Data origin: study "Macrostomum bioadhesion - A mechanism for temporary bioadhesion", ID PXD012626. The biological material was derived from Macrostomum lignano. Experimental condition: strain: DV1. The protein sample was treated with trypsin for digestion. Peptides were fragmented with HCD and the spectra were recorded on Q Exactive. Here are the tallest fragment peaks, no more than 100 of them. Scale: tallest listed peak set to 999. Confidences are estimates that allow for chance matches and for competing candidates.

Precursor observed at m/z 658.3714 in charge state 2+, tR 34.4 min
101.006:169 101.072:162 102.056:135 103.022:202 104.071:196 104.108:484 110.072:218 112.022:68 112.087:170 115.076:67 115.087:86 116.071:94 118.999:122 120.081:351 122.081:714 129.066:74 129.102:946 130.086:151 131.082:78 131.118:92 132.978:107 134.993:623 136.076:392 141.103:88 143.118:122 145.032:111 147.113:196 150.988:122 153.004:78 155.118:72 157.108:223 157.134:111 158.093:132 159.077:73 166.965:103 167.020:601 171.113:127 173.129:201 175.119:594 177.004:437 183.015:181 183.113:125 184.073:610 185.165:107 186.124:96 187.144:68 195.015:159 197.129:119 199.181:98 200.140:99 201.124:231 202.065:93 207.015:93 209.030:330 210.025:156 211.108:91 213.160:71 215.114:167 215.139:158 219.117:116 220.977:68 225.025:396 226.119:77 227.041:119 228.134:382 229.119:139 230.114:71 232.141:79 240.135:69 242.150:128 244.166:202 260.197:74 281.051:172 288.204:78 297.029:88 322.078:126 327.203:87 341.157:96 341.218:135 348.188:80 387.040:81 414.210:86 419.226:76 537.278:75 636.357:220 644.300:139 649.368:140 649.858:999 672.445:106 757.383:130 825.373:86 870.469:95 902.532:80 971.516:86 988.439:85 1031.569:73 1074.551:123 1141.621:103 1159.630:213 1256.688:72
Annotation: 175.119: y1; 232.141: y2; 672.445: y6; 902.532: y8; 1031.569: y9; 1159.630: y10; 414.210: b3; 644.300: b5; 757.383: b6; 870.469: b7; 971.516: b8; 1141.621: b10; 157.108: y1-H2O; 158.093: y1-NH3; 215.114: y2-NH3; 649.368: parent-H2O++; 649.858: parent-NH3++; 101.072: imm Q; 102.056: imm E; 112.087: imm R-NH3
Rank 1: RQETEILTLGR
P(correct): 99%
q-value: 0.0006; From protein: PCI domain-containing protein (A0A1I8JIN2); Residues: 27-37; Protein's organism: Macrostomum lignano; Order taken from the database: T4-E5